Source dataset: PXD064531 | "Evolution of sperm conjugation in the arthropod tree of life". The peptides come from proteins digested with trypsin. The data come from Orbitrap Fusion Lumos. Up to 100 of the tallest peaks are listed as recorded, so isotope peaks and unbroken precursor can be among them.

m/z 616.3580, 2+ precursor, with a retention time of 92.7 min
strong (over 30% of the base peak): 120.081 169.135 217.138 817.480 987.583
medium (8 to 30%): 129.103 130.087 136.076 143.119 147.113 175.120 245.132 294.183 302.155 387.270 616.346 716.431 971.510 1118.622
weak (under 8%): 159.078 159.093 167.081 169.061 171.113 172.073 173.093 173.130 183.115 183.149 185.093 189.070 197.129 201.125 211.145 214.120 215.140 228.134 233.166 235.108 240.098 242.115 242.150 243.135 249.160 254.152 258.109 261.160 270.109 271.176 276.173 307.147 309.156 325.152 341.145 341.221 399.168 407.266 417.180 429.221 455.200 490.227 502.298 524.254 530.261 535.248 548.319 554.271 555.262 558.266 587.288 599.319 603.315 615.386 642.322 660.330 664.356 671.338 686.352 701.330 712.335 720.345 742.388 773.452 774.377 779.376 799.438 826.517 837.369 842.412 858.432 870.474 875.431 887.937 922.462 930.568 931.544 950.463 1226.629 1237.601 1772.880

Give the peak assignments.
- y1 +R, 175.120
- y3 +VI, 387.270
- y4 +D, 502.298
- y6 +TL, 716.431
- y7 +T, 817.480
- y8 +I, 930.568
- y9 +G, 987.583
- y10 +M, 1118.622
- b2 +LM, 245.132
- b3 +G, 302.155
- y2-NH3, 271.176
- b6-H2O, 599.319
- a2, 217.138
- internal GI-CO, 143.119
- internal GI, 171.113
- internal MG, 189.070
- internal IT-H2O, 197.129
- internal IT, 215.140

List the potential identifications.
1. LMGITTLDVIR | 99%

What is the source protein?
Malate dehydrogenase (g.33268, A0A1B6EU66, Cuerna arida), residues 51 to 61.

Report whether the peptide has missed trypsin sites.
No.